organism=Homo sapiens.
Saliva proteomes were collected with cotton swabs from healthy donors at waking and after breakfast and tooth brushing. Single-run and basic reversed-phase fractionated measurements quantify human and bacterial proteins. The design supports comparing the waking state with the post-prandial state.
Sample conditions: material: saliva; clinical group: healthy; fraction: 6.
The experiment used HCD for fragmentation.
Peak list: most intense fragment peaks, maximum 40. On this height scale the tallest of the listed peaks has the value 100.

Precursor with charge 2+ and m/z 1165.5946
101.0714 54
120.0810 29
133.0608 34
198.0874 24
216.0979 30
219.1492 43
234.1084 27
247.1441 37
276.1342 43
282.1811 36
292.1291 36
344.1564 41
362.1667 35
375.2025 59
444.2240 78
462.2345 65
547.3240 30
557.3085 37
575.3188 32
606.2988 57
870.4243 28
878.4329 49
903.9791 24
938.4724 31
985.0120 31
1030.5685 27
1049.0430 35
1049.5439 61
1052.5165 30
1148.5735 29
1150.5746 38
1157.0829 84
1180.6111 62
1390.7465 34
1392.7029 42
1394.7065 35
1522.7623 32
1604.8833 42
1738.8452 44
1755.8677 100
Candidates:
1) VFQSLPHENKPLTLSNYQTN: 0.99
Chemical formula: C104H160N28O33
Theoretical neutral mass: 2329.1703 Da
Precursor mass error: +1.9 ppm
Bond coverage: 12 of 19
Organism: Homo sapiens
Fragment matches: {"101.0714": "imm(Q)", "120.0810": "imm(F)", "133.0608": "y1", "216.0979": "y2-H2O", "219.1492": "a2", "234.1084": "y2", "247.1441": "b2", "276.1342": "FQ internal", "292.1291": "YQ internal", "344.1564": "y3-H2O", "362.1667": "y3", "375.2025": "b3", "444.2240": "b4-H2O", "462.2345": "b4", "547.3240": "a5", "557.3085": "b5-H2O", "575.3188": "b5", "606.2988": "PHENK internal", "878.4329": "y15(2+)", "938.4724": "b8", "985.0120": "b17(2+)", "1049.0430": "b18(2+)", "1049.5439": "b18(2+) iso1", "1052.5165": "b9", "1150.5746": "y10", "1157.0829": "p-NH3(2+)", "1180.6111": "b10", "1390.7465": "b12", "1392.7029": "y12", "1604.8833": "b14", "1738.8452": "y15-NH3", "1755.8677": "y15"}